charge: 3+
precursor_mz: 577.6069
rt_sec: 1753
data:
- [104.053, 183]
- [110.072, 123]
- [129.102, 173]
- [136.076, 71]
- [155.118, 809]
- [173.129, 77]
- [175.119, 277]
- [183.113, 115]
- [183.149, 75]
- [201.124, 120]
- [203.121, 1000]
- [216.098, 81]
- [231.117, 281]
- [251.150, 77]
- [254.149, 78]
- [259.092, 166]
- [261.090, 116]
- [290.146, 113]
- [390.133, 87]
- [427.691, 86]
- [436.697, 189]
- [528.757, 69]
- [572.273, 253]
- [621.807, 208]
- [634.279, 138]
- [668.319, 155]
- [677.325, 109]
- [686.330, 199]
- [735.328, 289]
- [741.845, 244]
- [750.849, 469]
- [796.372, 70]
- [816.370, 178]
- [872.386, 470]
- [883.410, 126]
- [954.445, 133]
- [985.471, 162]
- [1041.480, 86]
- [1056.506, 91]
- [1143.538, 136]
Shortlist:
* VMEEVSAIHTSQEDR [99%]
Modifications: none
Molecular formula: C70H115N21O28S
Matched intensity: 74%
Bonds covered: 12 of 14
Protein match: Adenomatous polyposis coli protein (APC, P25054)
Position in protein: 890-904
Species: Homo sapiens
Fragment annotation: 203.121 = a2+, 872.386 = y7+, 750.849 = y13++, 735.328 = y6+, 231.117 = b2+, 175.119 = y1+, 572.273 = y10++, 741.845 = y13-H2O++, 621.807 = y11++, 686.330 = y12++, 436.697 = y7++, 104.053 = imm M, 816.370 = y14++, 259.092 = internal-EE, 985.471 = y8+, 634.279 = y5+, 1143.538 = y10+, 110.072 = imm H, 261.090 = internal-ME, 290.146 = y2+, 677.325 = y12-H2O++, 1056.506 = y9+, 390.133 = internal-MEE, 427.691 = y7-H2O++, 216.098 = internal-SQ, 251.150 = internal-IH, 528.757 = y9++

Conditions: The sample analysed here came from Homo sapiens. The peptides come from proteins digested with trypsin. The data were collected using HCD fragmentation.